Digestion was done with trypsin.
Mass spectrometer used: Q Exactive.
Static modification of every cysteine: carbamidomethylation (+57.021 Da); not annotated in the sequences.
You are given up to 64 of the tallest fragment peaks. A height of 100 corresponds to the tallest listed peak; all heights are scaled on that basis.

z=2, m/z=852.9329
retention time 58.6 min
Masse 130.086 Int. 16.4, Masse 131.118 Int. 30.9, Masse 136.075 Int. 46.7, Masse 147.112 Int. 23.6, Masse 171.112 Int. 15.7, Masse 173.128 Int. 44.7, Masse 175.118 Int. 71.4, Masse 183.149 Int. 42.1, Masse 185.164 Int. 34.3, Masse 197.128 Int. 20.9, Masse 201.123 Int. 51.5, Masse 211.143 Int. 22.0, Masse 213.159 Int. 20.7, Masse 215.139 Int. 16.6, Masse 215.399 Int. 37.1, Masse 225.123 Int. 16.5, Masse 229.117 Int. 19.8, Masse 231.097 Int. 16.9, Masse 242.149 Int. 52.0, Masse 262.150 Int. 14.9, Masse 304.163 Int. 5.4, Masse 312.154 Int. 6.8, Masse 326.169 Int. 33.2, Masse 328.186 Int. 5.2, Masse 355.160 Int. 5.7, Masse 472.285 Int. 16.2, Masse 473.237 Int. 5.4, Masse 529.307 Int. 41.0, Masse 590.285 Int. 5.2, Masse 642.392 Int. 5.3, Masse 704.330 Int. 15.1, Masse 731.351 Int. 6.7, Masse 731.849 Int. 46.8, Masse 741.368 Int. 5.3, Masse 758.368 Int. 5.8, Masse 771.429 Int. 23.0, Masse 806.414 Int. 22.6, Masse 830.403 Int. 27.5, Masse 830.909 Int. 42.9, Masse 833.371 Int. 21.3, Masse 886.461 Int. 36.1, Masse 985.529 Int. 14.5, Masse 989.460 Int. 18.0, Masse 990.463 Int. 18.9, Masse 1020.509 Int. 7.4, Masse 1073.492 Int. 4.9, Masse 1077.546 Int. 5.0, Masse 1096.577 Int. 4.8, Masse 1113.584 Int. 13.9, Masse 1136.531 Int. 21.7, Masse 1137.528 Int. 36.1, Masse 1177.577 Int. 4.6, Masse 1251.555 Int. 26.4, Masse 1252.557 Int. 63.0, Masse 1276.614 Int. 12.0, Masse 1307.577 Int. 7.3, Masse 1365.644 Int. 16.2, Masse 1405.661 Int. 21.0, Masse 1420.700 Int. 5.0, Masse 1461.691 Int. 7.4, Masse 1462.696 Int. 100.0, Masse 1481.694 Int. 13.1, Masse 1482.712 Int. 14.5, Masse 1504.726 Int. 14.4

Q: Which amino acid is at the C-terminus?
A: R (arginine).

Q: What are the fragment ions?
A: 175.118 (y1), 472.285 (y4), 529.307 (y5), 642.392 (y6), 771.429 (y7), 886.461 (y8), 985.529 (y9), 1113.584 (y10), 1276.614 (y11), 1405.661 (y12), 1504.726 (y13), 201.123 (b2), 173.128 (a2), 328.186 (int. VVE)

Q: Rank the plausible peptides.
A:
* TVVEM[Dioxidation]QVDEIGPSLR (good, 90%)